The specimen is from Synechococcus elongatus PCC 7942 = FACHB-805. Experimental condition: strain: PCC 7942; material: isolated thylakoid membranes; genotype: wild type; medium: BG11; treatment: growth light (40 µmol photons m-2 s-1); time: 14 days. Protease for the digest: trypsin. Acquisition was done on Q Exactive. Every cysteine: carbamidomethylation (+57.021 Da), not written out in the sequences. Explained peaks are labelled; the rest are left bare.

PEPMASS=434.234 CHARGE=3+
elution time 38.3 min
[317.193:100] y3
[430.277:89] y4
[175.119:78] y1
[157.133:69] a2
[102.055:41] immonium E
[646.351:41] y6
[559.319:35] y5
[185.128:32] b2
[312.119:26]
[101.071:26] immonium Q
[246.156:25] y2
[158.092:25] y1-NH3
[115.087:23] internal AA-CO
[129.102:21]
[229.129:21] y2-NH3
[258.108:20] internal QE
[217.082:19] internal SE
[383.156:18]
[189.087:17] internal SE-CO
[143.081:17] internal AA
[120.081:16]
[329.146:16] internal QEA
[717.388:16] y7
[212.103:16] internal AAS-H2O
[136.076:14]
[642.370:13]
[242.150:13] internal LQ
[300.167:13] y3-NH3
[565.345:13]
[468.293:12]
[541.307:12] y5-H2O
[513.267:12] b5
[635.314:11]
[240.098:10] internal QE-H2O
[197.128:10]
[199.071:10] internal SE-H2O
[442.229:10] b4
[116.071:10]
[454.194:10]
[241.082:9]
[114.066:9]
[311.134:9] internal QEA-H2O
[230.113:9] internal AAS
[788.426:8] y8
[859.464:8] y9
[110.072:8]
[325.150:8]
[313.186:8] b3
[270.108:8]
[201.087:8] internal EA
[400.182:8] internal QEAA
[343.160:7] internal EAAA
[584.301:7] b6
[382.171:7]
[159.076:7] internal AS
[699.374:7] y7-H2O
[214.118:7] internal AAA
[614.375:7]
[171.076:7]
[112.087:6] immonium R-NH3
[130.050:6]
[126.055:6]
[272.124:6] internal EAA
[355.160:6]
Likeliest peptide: ALQEAAASELAAR
ID confidence: near certain
Modified residues: none | Molecular formula: C54H93N17O20 | Theoretical neutral mass: 1299.6783 Da | Bonds covered: 11 of 12 | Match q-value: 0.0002 | Observed mass: 1299.680 Da | Order not fixed by the main ion series: A1-L2